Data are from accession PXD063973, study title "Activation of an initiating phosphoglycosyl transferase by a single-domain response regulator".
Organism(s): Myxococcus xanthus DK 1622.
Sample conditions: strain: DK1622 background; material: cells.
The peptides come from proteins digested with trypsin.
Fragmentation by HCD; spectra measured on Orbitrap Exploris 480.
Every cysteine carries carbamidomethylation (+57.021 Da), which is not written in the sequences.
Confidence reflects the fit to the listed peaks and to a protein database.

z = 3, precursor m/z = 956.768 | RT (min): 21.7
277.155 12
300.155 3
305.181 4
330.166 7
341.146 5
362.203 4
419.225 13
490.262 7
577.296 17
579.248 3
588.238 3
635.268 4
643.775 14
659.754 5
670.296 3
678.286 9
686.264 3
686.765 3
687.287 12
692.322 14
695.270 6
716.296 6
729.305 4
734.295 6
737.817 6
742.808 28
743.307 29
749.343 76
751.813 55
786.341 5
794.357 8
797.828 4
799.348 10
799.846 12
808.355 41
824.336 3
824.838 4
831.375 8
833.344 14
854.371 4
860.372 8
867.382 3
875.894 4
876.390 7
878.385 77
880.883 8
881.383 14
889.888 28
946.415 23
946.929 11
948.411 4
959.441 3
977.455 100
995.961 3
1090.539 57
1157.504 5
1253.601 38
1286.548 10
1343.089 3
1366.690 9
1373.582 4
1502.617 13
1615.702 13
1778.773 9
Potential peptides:
1. LADCQSRDPNESELYIVEGDSAGGSAK	very strong, 99%
Molecular formula: C117H186N34O48S; Share of listed intensity explained: 88%; Organism: Myxococcus xanthus; Order taken from the database: L1-D3, C4-Q5, S6-R7, P9-N10, S25-K27
Fragment matches:
- 305.181: y(3)
- 362.203: y(4)
- 419.225: y(5)
- 490.262: y(6)
- 577.296: y(7)
- 692.322: y(8)
- 749.343: y(9)
- 878.385: y(10)
- 977.455: y(11)
- 1090.539: y(12)
- 1253.601: y(13)
- 1366.690: y(14)
- 300.155: b(3)
- 588.238: b(5)
- 831.375: b(7)
- 946.415: b(8)
- 1157.504: b(10)
- 579.248: b(10)(2+)
- 1286.548: b(11)
- 643.775: b(11)(2+)
- 1373.582: b(12)
- 687.287: b(12)(2+)
- 1502.617: b(13)
- 751.813: b(13)(2+)
- 1615.702: b(14)
- 808.355: b(14)(2+)
- 1778.773: b(15)
- 889.888: b(15)(2+)
- 995.961: b(17)(2+)
- 860.372: y(10)-H2O
- 959.441: y(11)-H2O
- 635.268: b(11)-NH3(2+)
- 678.286: b(12)-H2O(2+)
- 742.808: b(13)-H2O(2+)
- 743.307: b(13)-NH3(2+)
- 799.348: b(14)-H2O(2+)
- 799.846: b(14)-NH3(2+)
- 880.883: b(15)-H2O(2+)
- 881.383: b(15)-NH3(2+)
- 277.155: int. LY
- 330.166: int. SEL
- 341.146: int. PNE